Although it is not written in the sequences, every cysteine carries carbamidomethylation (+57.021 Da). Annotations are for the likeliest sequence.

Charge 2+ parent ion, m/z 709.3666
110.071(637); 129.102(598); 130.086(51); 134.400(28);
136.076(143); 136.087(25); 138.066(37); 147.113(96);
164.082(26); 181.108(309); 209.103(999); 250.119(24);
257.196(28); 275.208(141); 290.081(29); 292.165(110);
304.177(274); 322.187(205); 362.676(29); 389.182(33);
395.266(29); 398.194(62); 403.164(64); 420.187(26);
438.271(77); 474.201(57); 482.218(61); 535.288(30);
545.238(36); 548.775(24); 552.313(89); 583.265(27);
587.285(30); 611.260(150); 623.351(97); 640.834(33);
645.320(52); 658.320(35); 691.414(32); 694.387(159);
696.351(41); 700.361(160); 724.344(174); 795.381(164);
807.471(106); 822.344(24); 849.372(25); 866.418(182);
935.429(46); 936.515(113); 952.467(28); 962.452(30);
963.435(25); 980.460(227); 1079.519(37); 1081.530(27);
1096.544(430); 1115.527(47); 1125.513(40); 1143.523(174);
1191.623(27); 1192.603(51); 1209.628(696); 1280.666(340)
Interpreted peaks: 147.113 y1 | 275.208 y2 | 438.271 y3 | 552.313 y4 | 623.351 y5 | 694.387 y6 | 807.471 y7 | 936.515 y8 | 1096.544 y9 | 548.775 y9 2+ | 1209.628 y10 | 1280.666 y11 | 640.834 y11 2+ | 209.103 b2 | 322.187 b3 | 482.218 b4 | 611.260 b5 | 724.344 b6 | 362.676 b6 2+ | 795.381 b7 | 398.194 b7 2+ | 866.418 b8 | 980.460 b9 | 1143.523 b10 | 129.102 y1-H2O | 130.086 y1-NH3 | 257.196 y2-H2O | 535.288 y4-NH3 | 1079.519 y9-NH3 | 1191.623 y10-H2O | 1192.603 y10-NH3 | 304.177 b3-H2O | 962.452 b9-H2O | 963.435 b9-NH3 | 1125.513 b10-H2O | 181.108 a2 | 583.265 a5 | 696.351 a6 | 952.467 a9 | 1115.527 a10 | 700.361 p-H2O 2+ | 290.081 int. CE | 292.165 int. YK | 403.164 int. ICE | 420.187 int. AANY | 474.201 int. AICE | 110.071 imm(H) | 136.076 imm(Y)
Top candidate: HAICEIAANYKK
How sure: very strong
Elemental formula: C62H100N18O18S | Theoretical neutral mass: 1416.7184 Da | Precursor mass error: +0.2 ppm | Matched intensity: 94% | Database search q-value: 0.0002 | Organism: Homo sapiens

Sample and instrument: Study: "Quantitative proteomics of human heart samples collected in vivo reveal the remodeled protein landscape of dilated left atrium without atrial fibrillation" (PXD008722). This one is from Homo sapiens. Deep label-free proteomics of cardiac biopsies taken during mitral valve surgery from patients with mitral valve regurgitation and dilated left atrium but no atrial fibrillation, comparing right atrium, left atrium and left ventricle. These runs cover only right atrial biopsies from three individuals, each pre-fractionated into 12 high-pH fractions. Sample conditions: material: right atrium biopsy; clinical group: mitral valve regurgitation; fraction: 7. The digesting enzyme was trypsin. Peptides were fragmented with HCD and the spectra were recorded on Q Exactive.